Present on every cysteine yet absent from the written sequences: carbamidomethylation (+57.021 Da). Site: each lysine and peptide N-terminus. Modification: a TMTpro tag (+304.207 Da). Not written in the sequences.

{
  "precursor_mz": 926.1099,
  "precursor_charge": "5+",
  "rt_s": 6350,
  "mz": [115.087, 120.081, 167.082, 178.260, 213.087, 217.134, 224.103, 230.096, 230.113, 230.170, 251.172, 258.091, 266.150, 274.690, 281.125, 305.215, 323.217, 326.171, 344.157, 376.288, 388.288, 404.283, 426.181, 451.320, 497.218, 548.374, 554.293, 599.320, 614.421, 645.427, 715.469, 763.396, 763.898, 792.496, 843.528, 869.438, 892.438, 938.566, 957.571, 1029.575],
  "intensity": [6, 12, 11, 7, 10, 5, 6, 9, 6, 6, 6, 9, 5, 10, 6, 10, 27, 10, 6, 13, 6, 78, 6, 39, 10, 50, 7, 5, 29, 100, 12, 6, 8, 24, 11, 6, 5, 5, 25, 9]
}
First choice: VPITQNPCPPLKECPPCAAPDLLGGPSVFIFPPK
Match confidence: 90%
Modified residues: only the fixed ones
Calculated mass: 4625.5034 Da
Mass error: +2.1 ppm
Explained intensity: 84%
Bonds covered: 9 of 33
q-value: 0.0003
Residues whose order the peaks leave open: P2-I3, P7-I30
Explained peaks:
mz,ion
645.427,y3
404.283,b1
548.374,y2
451.320,y1
614.421,b3
323.217,y3(2+)
957.571,b6
792.496,y4
376.288,a1
120.081,imm(F)
715.469,b4
843.528,b5
497.218,int(PPCAA)
305.215,cleaved tag
213.087,int(PD)
274.690,y2(2+)
326.171,int(PDL)
258.091,int(PC)
1029.575,int(PPLKEC)
230.096,int(PC-28)
554.293,int(PITQN)
344.157,int(TQN)
230.113,int(TQ)
426.181,int(PPCA)

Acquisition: Sampled organism(s): Mus musculus. Sample details: material: heart. Digestion: trypsin. Recorded with HCD fragmentation (instrument: Orbitrap Fusion Lumos).